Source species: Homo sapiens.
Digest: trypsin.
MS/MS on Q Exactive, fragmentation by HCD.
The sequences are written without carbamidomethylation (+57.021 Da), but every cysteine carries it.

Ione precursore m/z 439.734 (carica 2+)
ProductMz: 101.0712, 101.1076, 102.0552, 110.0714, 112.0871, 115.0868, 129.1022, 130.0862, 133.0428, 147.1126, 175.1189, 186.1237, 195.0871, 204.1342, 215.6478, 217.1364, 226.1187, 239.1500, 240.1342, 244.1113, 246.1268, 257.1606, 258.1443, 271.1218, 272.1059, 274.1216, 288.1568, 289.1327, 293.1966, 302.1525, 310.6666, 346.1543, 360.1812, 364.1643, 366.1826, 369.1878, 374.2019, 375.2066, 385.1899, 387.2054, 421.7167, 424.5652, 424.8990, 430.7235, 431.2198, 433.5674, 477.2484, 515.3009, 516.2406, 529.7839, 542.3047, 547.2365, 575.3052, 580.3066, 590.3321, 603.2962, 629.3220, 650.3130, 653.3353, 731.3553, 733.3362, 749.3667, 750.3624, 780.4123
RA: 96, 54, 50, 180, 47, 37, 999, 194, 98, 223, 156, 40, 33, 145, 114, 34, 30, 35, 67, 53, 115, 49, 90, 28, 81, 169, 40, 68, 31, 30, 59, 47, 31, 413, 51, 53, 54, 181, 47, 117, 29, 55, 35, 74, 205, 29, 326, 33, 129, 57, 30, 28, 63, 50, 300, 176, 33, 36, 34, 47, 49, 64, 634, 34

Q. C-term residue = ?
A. K (lysine).

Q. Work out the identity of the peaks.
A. 101.1076 a1; 129.1022 y1-H2O; 130.0862 y1-NH3; 133.0428 imm. C(cam); 147.1126 y1; 186.1237 y2-H2O; 204.1342 y2; 246.1268 internal CI-CO; 271.1218 b2-H2O; 272.1059 b2-NH3; 274.1216 internal CI; 289.1327 b2; 346.1543 y3-H2O; 364.1643 y3; 385.1899 b3-NH3; 387.2054 internal CIL; 430.7235 precursor-H2O^2+; 431.2198 precursor-NH3^2+; 477.2484 y4; 515.3009 b4; 547.2365 internal CILC; 590.3321 y5; 733.3362 y6-NH3; 750.3624 y6

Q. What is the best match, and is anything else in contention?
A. KCILCGK
Conf.: fairly confident
Next best: KCIICGK (doubtful)
The I/L forms fit the peaks equally well.